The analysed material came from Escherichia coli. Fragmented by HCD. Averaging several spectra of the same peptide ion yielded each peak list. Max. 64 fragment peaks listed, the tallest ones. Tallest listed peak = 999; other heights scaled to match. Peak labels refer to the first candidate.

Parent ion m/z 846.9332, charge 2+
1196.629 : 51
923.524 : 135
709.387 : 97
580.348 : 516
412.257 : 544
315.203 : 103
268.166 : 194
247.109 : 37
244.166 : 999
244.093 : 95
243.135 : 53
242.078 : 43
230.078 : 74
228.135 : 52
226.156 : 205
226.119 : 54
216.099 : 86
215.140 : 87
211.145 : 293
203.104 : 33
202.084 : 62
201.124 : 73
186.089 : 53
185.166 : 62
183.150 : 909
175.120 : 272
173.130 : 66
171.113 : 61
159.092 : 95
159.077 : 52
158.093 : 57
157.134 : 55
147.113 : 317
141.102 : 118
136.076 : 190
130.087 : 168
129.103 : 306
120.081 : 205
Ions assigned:
147.113  y1 +K
244.166  y2 +P
315.203  y3 +A
412.257  y4 +P
580.348  y6 +PA
709.387  y7 +E
923.524  y9 +TL
1196.629  y11 +SW
211.145  b2 +PL
268.166  b3 +G
129.103  y1-H2O
130.087  y1-NH3
226.156  y2-H2O
183.150  a2
171.113  int LG
202.084  int NN(deam)-CO
215.140  int TL
230.078  int NN(deam)
243.135  int LE
159.092  imm(W)
Putative peptide: PLGNN(deam)SWTLEPAPAPK 0.60; or PLGN(deam)NSWTLEPAPAPK 0.40
Localization is not certain.
From protein: Fe(3+) dicitrate transport protein FecA (fecA, P13036) | Residues: 96-111